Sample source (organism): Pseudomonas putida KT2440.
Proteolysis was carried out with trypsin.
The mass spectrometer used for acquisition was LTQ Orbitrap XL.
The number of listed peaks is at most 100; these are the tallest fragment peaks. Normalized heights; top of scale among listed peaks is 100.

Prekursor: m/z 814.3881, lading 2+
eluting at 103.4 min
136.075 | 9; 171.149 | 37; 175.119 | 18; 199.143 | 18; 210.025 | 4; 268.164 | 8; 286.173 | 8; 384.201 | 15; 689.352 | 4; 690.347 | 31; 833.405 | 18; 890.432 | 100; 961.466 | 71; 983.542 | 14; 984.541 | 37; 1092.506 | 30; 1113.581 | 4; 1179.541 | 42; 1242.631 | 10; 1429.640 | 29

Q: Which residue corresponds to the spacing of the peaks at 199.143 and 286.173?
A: The residue mass of serine (S) is 87.032, which matches the gap of 87.030.

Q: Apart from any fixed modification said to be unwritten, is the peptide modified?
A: No.

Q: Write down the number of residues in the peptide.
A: A total of 17 residues.

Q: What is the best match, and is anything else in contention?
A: VVSYSMAGGSGSAALDR, 0.99

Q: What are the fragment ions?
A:
immonium Y: 136.075
a2: 171.149
y1: 175.119
b2: 199.143
b3-H2O: 268.164
b3: 286.173
y7: 689.352
y9: 833.405
y10: 890.432
y11: 961.466
y12: 1092.506
y13: 1179.541
y15: 1429.640

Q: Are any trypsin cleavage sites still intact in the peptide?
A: None present.

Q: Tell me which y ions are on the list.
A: y1, y7, y9, y10, y11, y12, y13 and y15.

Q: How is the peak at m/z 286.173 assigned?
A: m/z 286.173 is identified as b3, representing the first 3 residues (VVS), charge 1+.